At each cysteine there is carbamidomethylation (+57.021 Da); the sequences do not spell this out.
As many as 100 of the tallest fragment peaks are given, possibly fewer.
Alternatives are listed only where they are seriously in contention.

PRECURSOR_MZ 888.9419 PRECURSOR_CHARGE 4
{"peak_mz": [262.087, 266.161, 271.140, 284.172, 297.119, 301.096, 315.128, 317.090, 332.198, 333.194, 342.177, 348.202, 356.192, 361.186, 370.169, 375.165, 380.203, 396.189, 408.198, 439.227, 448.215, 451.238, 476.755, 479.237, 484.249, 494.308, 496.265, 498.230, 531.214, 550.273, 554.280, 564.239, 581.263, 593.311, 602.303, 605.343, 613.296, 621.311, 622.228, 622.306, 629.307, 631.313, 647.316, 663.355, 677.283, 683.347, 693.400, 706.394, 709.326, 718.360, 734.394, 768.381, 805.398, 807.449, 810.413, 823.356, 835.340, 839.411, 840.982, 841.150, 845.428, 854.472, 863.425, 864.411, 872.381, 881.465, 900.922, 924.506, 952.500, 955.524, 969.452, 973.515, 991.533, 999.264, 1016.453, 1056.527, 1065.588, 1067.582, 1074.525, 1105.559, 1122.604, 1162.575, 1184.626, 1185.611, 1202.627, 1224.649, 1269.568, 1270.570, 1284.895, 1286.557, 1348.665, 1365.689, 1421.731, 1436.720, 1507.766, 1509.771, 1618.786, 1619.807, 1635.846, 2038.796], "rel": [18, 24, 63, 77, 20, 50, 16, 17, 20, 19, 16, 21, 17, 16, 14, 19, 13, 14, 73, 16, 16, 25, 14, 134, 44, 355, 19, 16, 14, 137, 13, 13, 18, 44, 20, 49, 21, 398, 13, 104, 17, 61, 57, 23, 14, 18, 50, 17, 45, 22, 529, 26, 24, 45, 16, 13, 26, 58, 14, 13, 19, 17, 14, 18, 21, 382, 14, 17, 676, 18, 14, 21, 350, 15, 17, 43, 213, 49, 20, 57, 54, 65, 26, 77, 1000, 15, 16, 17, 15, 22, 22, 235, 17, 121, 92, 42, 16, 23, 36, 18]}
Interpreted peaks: 284.172: y2, 494.308: y4, 693.400: y6, 807.449: y7, 991.533: y9, 496.265: y9(2+), 1202.627: y11, 1365.689: y12, 683.347: y12(2+), 1436.720: y13, 1507.766: y14, 271.140: b3, 408.198: b4, 479.237: b5, 550.273: b6, 621.311: b7, 734.394: b8, 881.465: b9, 952.500: b10, 476.755: b10(2+), 1065.588: b11, 1122.604: b12, 266.161: y2-H2O, 605.343: y5-NH3, 439.227: y8-NH3(2+), 973.515: y9-H2O, 1184.626: y11-H2O, 1185.611: y11-NH3, 1348.665: y12-NH3, 1618.786: y15-NH3, 900.922: b19-H2O(2+), 380.203: a4, 451.238: a5, 593.311: a7, 924.506: a10, 262.087: int(TC), 332.198: int(AIF), 342.177: int(GGVQ), 348.202: int(PLH), 356.192: int(GVQA), 361.186: int(FGGV), 375.165: int(YPN), 396.189: int(PNPS), 498.230: int(PSNAQ)
Peptide: AAQHAAAIFAIGTCSSFGGVQAAYPNPSNAQPLHK
Certainty: high
PTMs: only the fixed ones | Calculated mass: 3551.7368 Da | Precursor mass error: +0.5 ppm | Matched intensity: 79% | Bond coverage: 19 of 34 | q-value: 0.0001 | Organism: Helicobacter pylori

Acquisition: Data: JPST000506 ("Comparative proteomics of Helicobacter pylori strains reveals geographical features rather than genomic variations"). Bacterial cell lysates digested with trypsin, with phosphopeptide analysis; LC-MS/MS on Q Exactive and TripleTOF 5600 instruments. Sample conditions: organism: Helicobacter pylori. Digestion protease: trypsin.